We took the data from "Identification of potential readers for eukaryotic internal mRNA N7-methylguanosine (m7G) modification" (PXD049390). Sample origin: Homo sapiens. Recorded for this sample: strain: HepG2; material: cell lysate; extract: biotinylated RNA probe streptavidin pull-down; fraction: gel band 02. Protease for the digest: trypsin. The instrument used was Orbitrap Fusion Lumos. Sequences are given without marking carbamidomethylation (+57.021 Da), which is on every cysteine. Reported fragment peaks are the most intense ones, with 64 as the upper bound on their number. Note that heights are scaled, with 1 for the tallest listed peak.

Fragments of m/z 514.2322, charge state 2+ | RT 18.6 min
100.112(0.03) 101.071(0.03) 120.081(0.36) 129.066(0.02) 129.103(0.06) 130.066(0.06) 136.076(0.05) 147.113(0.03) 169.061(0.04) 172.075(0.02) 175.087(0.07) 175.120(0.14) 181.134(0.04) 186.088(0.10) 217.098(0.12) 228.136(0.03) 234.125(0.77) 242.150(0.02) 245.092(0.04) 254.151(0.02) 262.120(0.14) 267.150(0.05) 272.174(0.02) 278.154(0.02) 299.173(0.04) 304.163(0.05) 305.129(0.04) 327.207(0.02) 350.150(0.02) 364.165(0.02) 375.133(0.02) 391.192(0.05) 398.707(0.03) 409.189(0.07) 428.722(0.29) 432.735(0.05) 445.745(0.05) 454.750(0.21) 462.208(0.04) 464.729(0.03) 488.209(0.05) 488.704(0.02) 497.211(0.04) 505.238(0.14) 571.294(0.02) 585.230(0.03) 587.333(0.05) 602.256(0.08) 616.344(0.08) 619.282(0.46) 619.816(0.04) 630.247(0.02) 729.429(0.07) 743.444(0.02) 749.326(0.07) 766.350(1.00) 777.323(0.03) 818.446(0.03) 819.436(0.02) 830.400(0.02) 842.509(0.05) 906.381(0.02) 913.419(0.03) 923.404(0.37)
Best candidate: NFFNNSER
Confidence in the match: 99%
Elemental formula: C44H62N14O15 | Monoisotopic mass: 1026.4519 Da | Precursor mass error: -2.0 ppm | Matched intensity: 57% | Bond coverage: 7 of 7 | Organism: Homo sapiens
Ion assignments: F immonium (120.081), y1 (175.120), a2 (234.125), b2-NH3 (245.092), b2 (262.120), y2 (304.163), y3 (391.192), b3 (409.189), y4-NH3 (488.209), y4 (505.238), y5-NH3 (602.256), y5 (619.282), y6-NH3 (749.326), y6 (766.350), y7 (913.419)